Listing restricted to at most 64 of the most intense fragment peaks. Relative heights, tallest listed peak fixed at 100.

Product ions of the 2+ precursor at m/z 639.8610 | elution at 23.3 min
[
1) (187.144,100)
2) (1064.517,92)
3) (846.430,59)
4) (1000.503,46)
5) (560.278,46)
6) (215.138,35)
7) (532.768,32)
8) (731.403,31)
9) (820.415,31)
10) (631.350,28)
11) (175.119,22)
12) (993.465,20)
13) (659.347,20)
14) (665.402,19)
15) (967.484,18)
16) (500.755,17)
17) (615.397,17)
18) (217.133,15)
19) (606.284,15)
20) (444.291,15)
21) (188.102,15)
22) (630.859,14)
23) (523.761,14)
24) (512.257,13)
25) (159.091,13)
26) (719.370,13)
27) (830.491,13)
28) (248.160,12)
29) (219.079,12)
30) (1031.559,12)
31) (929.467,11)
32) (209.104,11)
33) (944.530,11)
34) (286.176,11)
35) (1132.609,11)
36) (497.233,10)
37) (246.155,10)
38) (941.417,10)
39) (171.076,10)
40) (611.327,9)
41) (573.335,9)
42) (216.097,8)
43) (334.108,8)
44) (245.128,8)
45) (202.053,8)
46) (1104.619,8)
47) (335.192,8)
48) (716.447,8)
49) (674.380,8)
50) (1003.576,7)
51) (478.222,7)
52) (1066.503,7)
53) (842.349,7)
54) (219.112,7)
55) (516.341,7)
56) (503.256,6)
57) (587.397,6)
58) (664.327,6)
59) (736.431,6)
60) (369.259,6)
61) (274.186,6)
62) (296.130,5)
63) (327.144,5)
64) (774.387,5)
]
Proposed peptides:
  RLVFVTNNSTK, probability 90%
PTMs: none
Precursor mass error: -1.4 ppm
Explained intensity: 14%
Backbone bonds with an ion: 7 of 10
Peak assignments: 631.350 -> prec-NH3(2+), 615.397 -> b5, 630.859 -> prec-H2O(2+), 830.491 -> b7, 248.160 -> y2, 1031.559 -> b9, 944.530 -> b8, 1132.609 -> b10, 1104.619 -> a10, 335.192 -> y3, 716.447 -> b6, 664.327 -> y6, 369.259 -> b3

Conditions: This one is from Nicotiana benthamiana. Sample conditions: material: leaf; treatment: biotin labelling; time: 30 min; extract: streptavidin enrichment of biotinylated proteins. Proteins were cut into peptides with trypsin. The fragmentation method was HCD, and the measurements were made on Q Exactive.